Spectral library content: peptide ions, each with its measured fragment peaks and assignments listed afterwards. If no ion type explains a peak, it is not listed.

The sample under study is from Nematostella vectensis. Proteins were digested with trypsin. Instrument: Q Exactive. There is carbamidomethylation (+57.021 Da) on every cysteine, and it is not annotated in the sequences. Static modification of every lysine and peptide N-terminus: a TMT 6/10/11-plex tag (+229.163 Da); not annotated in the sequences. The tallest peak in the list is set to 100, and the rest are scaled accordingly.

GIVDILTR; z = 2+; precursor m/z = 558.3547
112.087 6 imm. R-NH3
158.092 10 y1-NH3
175.118 57 y1
215.139 4 internal LT
230.170 40 tag ion
259.139 19 y2-NH3
276.166 4 y2
287.190 10 b1
372.223 6 y3-NH3
372.279 8 a2
389.249 4 y3
400.275 16 b2
499.343 9 b3
502.333 64 y4
549.346 9 p-H2O++
614.369 100 b4
617.360 5 y5
699.458 3 a5
716.428 6 y6
727.453 34 b5
840.536 15 b6
941.576 2 b7
Confidence: near certain, 99%